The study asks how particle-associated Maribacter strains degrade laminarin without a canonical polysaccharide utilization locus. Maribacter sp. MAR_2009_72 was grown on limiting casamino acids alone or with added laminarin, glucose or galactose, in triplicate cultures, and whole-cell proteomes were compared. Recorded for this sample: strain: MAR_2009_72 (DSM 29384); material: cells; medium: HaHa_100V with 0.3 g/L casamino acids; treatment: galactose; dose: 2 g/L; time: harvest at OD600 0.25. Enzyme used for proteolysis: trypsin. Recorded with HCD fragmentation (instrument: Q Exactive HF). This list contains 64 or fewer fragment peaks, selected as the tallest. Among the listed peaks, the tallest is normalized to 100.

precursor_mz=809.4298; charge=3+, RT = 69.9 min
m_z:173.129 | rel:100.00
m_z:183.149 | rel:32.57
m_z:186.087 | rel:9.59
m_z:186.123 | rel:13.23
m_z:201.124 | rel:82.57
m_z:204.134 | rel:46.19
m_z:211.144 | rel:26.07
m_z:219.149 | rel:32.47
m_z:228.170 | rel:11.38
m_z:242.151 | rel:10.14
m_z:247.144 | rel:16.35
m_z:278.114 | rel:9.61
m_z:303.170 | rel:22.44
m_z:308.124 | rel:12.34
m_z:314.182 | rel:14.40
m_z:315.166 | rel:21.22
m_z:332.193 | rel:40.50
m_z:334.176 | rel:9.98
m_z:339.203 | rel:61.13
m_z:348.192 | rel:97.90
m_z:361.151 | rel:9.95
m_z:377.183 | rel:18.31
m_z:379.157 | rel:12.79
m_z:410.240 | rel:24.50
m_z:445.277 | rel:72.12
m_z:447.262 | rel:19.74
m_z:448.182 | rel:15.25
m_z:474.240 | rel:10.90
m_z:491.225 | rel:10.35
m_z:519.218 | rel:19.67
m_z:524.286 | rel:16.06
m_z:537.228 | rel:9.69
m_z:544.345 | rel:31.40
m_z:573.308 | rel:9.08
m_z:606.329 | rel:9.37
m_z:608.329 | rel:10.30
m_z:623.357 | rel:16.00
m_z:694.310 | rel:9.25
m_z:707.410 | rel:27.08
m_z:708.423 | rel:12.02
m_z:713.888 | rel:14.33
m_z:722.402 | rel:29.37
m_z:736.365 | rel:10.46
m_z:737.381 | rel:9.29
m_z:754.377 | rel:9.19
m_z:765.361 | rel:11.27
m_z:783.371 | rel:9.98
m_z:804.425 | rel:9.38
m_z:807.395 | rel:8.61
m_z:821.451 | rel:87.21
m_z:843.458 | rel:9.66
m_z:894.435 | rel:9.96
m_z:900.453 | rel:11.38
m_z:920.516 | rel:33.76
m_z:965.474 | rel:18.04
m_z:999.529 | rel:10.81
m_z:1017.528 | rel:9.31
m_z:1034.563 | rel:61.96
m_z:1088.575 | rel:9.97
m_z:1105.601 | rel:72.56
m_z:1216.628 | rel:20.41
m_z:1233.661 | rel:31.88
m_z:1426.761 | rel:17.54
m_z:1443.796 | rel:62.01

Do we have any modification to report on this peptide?
No reportable modification.

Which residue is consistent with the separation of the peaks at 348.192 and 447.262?
The peaks are 99.070 apart, matching valine (V) with residue mass 99.068.

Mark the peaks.
173.129 a2 | 348.192 b3 | 821.451 y7 | 201.124 b2 | 1105.601 y10 | 445.277 y4 | 1443.796 y13 | 1034.563 y9 | 339.203 int. PLQ | 204.134 y2 | 332.193 y3 | 920.516 y8 | 183.149 int. PL-CO | 219.149 int. FV-CO | 1233.661 y11 | 544.345 y5 | 722.402 y13(2+) | 707.410 y6 | 211.144 int. PL | 410.240 int. APLQ | 315.166 y3-NH3 | 1216.628 y11-NH3 | 447.262 b4 | 377.183 int. VNY | 965.474 b10-H2O | 1426.761 y13-NH3 | 247.144 int. FV | 524.286 int. PLQAN | 314.182 y3-H2O | 713.888 y13-NH3(2+) | 186.123 y2-H2O | 308.124 int. SGY | 736.365 b7-H2O | 491.225 int. NVNY | 242.151 int. LQ | 334.176 int. FVS | 1088.575 y10-NH3 | 894.435 b9-H2O | 278.114 int. NY | 186.087 int. AN | 804.425 y7-NH3 | 1017.528 y9-NH3 | 754.377 b7 | 573.308 b6-H2O

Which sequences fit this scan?
SIFVSGYASAPLQANVNYVLQGK
Certainty: very high, 99%

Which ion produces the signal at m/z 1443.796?
The signal at m/z 1443.796 corresponds to y13, namely the last 13 residues (PLQANVNYVLQGK), charge 1+.